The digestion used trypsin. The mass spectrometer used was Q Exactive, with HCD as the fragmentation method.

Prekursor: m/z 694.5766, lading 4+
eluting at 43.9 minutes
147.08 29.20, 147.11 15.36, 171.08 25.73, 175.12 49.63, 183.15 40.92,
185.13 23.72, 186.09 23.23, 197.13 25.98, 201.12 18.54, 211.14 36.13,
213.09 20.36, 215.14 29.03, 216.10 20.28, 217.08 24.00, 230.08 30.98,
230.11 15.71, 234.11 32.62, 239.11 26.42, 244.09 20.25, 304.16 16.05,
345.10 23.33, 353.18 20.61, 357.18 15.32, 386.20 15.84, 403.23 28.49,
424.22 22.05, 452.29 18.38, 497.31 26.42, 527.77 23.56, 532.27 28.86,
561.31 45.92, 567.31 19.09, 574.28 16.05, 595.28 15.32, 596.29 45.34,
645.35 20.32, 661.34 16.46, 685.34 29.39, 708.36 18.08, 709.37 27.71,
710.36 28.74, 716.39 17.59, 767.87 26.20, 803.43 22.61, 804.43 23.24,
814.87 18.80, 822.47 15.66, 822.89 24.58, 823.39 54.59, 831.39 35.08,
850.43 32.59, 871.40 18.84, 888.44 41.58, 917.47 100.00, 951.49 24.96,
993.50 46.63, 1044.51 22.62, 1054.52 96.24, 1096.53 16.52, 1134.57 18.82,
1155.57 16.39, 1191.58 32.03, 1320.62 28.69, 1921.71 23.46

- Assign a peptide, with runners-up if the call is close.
  1. ASTDNDDAPLLQDVEHHNSAIEVER [99%]

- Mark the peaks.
  175.12 (y1), 183.15 (internal-PL-CO), 185.13 (internal-AI), 211.14 (internal-PL), 216.10 (internal-QD-CO), 217.08 (internal-TD), 230.08 (internal-DN), 244.09 (internal-QD), 304.16 (y2), 345.10 (internal-DND), 357.18 (internal-LQD), 386.20 (y3-NH3), 403.23 (y3), 527.77 (y9(2+)), 532.27 (y4), 567.31 (internal-PLLQD), 596.29 (y10(2+)), 645.35 (y5), 710.36 (y12(2+)), 716.39 (y6), 767.87 (y13(2+)), 803.43 (y7), 804.43 (y7 M+1), 822.89 (y14-H2O(2+)), 823.39 (y14-NH3(2+)), 888.44 (y15(2+)), 917.47 (y8), 993.50 (y17(2+)), 1054.52 (y9), 1191.58 (y10), 1320.62 (y11)

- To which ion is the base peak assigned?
  The ion at m/z 917.47 is y8, corresponding to the last 8 residues (NSAIEVER), charge 1+.

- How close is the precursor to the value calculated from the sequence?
  Compared with the calculated m/z (694.5759), the error amounts to +1.1 ppm.